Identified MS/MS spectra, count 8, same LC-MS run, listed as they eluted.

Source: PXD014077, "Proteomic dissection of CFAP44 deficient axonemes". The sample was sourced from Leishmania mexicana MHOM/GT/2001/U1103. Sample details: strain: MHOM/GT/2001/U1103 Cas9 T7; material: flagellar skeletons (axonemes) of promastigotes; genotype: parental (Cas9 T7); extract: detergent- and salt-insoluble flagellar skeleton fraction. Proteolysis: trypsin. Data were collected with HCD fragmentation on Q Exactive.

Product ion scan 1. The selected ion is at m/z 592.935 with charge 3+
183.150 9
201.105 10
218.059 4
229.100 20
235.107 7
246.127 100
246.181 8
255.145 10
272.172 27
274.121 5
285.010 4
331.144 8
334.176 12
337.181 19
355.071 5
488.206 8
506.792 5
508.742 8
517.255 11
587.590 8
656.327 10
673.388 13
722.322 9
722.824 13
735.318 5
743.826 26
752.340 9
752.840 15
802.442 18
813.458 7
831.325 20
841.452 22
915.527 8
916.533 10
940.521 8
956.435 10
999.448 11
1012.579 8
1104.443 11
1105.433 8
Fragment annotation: int PM-28 201.11 | int GC(cam) 218.06 | int PM 229.10 | a2 246.13 | y2-17 255.15 | y2 272.17 | b2 274.12 | b3 331.14 | y5(2+) 337.18 | int GC(cam)NR 488.21 | y8(2+) 508.74 | y5-17 656.33 | y12-17(2+) 743.83 | y12(2+) 752.34 | y12(2+) 13C 752.84 | y8-17 999.45 | b9 1104.44
Candidate peptides:
1. C(cam)LGC(cam)NRPMDNMRPR, probability 90%
Modifications: carbamidomethylation on C1 and carbamidomethylation on C4
Bond coverage: 5 of 13
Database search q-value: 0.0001
Organism: Leishmania mexicana
Precursor neutral mass: 1775.783 Da

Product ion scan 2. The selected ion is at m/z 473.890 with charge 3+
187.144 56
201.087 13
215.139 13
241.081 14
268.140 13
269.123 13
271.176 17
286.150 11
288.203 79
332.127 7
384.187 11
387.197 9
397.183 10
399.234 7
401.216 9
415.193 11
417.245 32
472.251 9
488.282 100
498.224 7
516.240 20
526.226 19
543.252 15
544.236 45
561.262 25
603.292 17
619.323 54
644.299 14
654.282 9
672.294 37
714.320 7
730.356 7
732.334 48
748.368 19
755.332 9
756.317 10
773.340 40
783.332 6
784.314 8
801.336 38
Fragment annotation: int AE 201.09 | b2-18 268.14 | b2-17 269.12 | y2-17 271.18 | b2 286.15 | y2 288.20 | int EMA 332.13 | a3 387.20 | b3-18 397.18 | y3-18 399.23 | b3 415.19 | y3 417.25 | y4 488.28 | a4 516.24 | b4-18 526.23 | int REEQ 543.25 | b4 544.24 | y5 619.32 | a5 644.30 | b5-18 654.28 | b5 672.29 | y6-18 730.36 | y6 748.37 | a6 773.34 | b6-18 783.33 | b6-17 784.31 | b6 801.34
Candidate peptides:
1. EREEQEMAELR, probability 99%
Modifications: none
Bond coverage: 8 of 10
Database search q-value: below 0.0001
Organism: Leishmania mexicana
Precursor neutral mass: 1418.648 Da

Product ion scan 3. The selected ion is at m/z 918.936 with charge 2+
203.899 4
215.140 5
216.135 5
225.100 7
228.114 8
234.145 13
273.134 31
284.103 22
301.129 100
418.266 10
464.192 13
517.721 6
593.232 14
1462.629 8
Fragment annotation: y2-18 216.14 | int SH 225.10 | y2 234.15 | a2 273.13 | b2 301.13 | y4 418.27 | b3 464.19 | b4 593.23
Candidate peptides:
1. YHYEISHETC(cam)VALSK, probability 90%
Modifications: carbamidomethylation on C10
Bond coverage: 5 of 14
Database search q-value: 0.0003
Organism: Leishmania mexicana
Precursor neutral mass: 1835.857 Da

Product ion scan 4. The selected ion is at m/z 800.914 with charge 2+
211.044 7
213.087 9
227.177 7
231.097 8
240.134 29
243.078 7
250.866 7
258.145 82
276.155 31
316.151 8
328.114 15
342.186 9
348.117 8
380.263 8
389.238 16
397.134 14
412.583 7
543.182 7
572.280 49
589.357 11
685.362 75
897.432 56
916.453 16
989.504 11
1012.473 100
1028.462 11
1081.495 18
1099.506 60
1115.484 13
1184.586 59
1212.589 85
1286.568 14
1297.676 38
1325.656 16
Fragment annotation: int PD 213.09 | int LL 227.18 | int TE 231.10 | y2-18 258.15 | y2 276.16 | int DSL 316.15 | int PDD 328.11 | b3 342.19 | y3 389.24 | b5 572.28 | y5 589.36 | b6 685.36 | b8 897.43 | y8 916.45 | b9 1012.47 | b10-18 1081.50 | b10 1099.51 | a11 1184.59 | b11 1212.59 | a12 1297.68 | b12 1325.66
Candidate peptides:
1. ANRTELPDDSLLEK, probability 99%
Modifications: none
Bond coverage: 8 of 13
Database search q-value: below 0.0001
Organism: Leishmania mexicana
Precursor neutral mass: 1599.813 Da

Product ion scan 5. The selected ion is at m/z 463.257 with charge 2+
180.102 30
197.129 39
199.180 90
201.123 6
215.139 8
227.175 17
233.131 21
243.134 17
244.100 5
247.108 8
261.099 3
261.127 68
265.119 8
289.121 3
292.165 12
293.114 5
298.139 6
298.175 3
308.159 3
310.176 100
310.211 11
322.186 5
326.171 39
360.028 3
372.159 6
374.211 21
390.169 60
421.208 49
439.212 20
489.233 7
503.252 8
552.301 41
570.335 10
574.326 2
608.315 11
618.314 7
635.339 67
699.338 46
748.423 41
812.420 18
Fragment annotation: a2 199.18 | int LE-28 215.14 | b2 227.18 | int LM(ox)-28 233.13 | int LE 243.13 | int LM(ox) 261.13 | int EY-28 265.12 | y2-18 292.17 | int EY 293.11 | y2 310.18 | b3-64 310.21 | int M(ox)LE-18 372.16 | b3 374.21 | int M(ox)LE 390.17 | y3-18 421.21 | int LM(ox)LE 503.25 | y4 552.30 | y5-64 635.34 | y5 699.34 | y6-64 748.42 | y6 812.42
Candidate peptides:
1. LLM(ox)LEYK, probability 99%
Modifications: oxidation on M3
Bond coverage: 4 of 6
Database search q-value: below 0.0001
Organism: Leishmania mexicana
Precursor neutral mass: 924.499 Da

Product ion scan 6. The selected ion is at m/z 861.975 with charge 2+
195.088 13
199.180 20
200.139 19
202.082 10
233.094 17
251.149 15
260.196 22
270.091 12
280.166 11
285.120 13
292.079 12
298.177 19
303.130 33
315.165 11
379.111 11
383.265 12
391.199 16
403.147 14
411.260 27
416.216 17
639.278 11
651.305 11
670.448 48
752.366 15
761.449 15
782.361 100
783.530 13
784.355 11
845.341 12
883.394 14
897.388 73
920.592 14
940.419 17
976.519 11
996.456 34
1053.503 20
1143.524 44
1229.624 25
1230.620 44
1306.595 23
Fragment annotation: y2 260.20 | y6 670.45 | y7 783.53 | y8 920.59 | b9 940.42 | b10 1053.50
Candidate peptides:
1. AVMTGEDVHLPSLIIK, probability 90%
Modifications: none
Bond coverage: 4 of 15
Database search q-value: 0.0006
Organism: Leishmania mexicana
Precursor neutral mass: 1721.935 Da

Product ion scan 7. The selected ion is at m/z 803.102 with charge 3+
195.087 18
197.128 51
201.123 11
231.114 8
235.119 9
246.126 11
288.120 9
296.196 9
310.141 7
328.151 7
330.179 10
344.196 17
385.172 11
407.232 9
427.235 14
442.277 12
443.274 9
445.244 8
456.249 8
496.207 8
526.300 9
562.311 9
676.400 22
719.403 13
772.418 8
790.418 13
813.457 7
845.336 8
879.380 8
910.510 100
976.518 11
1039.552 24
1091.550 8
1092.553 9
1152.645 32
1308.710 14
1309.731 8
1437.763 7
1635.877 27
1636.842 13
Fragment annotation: b2 197.13 | int TV 201.12 | int PH 235.12 | int TEG 288.12 | b3 296.20 | int EPT-18 310.14 | int EPT 328.15 | int PVF 344.20 | int PTEG 385.17 | y7(2+) 407.23 | b4 443.27 | int PVFT 445.24 | b5-18 526.30 | y6 676.40 | y13(2+) 719.40 | b7 772.42 | y7 813.46 | y8 910.51 | y9 1039.55 | y10 1152.65 | y12 1308.71 | y13 1437.76 | y15 1635.88
Candidate peptides:
1. VPVFTVEPTEGVLEPHSTLTVR, probability 99%
Modifications: none
Bond coverage: 11 of 21
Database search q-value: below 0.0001
Organism: Leishmania mexicana
Precursor neutral mass: 2406.284 Da

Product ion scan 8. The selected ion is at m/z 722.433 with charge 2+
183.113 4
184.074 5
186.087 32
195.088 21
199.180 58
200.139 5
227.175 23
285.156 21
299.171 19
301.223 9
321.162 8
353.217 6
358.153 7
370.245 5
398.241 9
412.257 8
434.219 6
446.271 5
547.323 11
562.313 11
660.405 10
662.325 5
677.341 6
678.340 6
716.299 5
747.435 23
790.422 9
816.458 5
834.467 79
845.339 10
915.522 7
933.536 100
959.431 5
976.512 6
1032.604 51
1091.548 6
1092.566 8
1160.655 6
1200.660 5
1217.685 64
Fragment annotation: int GQ 186.09 | a2 199.18 | b2 227.18 | int GQV 285.16 | int IGQ 299.17 | int IGQV 398.24 | b4 412.26 | y4 446.27 | y5 547.32 | y6 660.41 | y7 747.44 | y8-18 816.46 | y8 834.47 | y9-18 915.52 | y9 933.54 | y10 1032.60 | y11 1160.66 | y12-17 1200.66 | y12 1217.69
Candidate peptides:
1. LIGQVVSSLTASLR, probability 99%
Modifications: none
Bond coverage: 9 of 13
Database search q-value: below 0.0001
Precursor neutral mass: 1442.851 Da
Another precursor seems to contribute: GHYTEGAELIDSVLDVC(cam)RK (3+), giving b2 195.09 | b3 358.15 | y4 562.31 | y5 677.34 | b7 716.30 | y6 790.42 | b8 845.34 | y9 1091.55